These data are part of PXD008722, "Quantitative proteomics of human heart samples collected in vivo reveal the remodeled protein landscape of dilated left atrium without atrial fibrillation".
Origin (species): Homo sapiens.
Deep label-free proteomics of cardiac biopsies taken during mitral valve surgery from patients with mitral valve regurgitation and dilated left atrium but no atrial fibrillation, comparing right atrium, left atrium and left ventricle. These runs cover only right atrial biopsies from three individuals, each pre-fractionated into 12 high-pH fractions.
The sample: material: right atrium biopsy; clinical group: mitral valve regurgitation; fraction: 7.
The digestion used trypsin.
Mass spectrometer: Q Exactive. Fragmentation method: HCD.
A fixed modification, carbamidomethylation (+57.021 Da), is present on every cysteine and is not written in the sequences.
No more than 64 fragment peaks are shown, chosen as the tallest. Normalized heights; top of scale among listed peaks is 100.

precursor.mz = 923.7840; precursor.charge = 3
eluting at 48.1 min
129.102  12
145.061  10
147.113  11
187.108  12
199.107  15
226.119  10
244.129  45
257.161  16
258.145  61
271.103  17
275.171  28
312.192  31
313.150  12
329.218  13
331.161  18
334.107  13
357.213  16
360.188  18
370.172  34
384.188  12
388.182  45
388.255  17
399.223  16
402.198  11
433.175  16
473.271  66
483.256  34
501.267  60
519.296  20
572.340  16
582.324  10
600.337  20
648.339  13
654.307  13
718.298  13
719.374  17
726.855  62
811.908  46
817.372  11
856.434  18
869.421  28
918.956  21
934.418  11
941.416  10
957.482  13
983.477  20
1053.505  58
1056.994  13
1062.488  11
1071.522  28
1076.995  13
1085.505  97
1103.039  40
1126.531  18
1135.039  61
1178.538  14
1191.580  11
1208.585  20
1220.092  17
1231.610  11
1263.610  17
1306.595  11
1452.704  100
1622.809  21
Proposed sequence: SGVSGIVGM(ox)EVDGLPFHNTHAEMIQK (confident)
PTMs: oxidation on M9 | Elemental formula: C119H189N33O39S2 | Monoisotopic mass: 2768.3262 Da | Error: +1.4 ppm | Explained intensity: 87% | Cleavages seen: 22 of 25 | From protein: D-glutamate cyclase, mitochondrial (DGLUCY, Q7Z3D6) | Position in protein: 582-607 | Order taken from the database: S1-G2, G13-L14, P15-F16
Fragment matches: y12+ = 1452.704; y19++ = 1085.505; a6+ = 473.271; y12++ = 726.855; y2-NH3+ = 258.145; y20++ = 1135.039; b6+ = 501.267; y9-H2O+ = 1053.505; y14++ = 811.908; b3+ = 244.129; b5+ = 388.182; y20-CH4SO++ = 1103.039; b6-H2O+ = 483.256; b5-H2O+ = 370.172; y2+ = 275.171; y15++ = 869.421; y9+ = 1071.522; y14+ = 1622.809; y16++ = 918.956; y4+ = 519.296; y17++ = 983.477; y10+ = 1208.585; b7+ = 600.337; y6++ = 360.188; y7+ = 856.434; y20-NH3++ = 1126.531; b4+ = 331.161; y6+ = 719.374; y22++ = 1220.092; y23++ = 1263.610; y3+ = 388.255; y2-H2O+ = 257.161; a7+ = 572.340; int VSGI = 357.213; int VGM(ox)E = 433.175; y8+ = 957.482; int GM(ox)E = 334.107; y18++ = 1056.994; y19-NH3++ = 1076.995; y5+ = 648.339; int VS = 187.108; y1-H2O+ = 129.102; b4-H2O+ = 313.150; y1+ = 147.113; y23-CH4SO++ = 1231.610; y21++ = 1191.580; b7-H2O+ = 582.324; b3-H2O+ = 226.119; b2+ = 145.061